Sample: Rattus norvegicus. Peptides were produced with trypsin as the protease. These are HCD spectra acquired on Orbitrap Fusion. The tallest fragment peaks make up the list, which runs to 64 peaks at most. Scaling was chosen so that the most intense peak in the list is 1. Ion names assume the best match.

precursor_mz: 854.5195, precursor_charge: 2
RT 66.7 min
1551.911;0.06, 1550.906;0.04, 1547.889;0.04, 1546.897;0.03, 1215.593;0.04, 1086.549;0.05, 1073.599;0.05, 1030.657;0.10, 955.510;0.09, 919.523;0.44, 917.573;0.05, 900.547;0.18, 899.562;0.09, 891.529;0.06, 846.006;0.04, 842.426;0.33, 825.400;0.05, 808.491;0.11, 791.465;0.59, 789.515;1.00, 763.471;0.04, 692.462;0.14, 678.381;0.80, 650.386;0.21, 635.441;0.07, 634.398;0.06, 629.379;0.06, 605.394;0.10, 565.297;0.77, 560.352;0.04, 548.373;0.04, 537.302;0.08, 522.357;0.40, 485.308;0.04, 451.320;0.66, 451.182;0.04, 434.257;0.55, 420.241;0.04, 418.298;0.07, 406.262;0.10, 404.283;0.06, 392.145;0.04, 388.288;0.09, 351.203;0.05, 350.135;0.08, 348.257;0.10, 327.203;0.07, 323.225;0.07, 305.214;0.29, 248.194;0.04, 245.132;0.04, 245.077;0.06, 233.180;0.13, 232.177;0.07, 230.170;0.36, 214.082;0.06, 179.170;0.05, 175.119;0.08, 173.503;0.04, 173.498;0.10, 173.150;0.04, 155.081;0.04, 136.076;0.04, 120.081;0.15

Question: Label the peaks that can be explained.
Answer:
y5+	789.515
b3+	678.381
b2+	565.297
y1+	451.320
b4+	791.465
b1+	434.257
b5+	919.523
y2+	522.357
cleaved tag	305.214
a3+	650.386
y6-NH3+	900.547
y4+	692.462
a1+	406.262
y7+	1030.657
a2+	537.302
y3+	635.441
a5+	891.529
y9-NH3++	629.379
y6+	917.573
b7+	1073.599
a4+	763.471
p-NH3++	846.006
int PG	155.081
int MI	245.132

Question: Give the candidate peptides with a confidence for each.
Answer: (+304.21)-EMIIQPGIAK(+304.21) (99%)

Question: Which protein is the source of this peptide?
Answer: TBC1 domain family, member 13 (Tbc1d13, A0ABK0LAM5), residues 137 to 146; the same sequence is also encoded elsewhere (other genes: 1).

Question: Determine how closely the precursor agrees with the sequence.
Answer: The m/z should be 854.5198 in theory, so the error is -0.3 ppm.

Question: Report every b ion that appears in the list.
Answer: b1, b2, b3, b4, b5 and b7.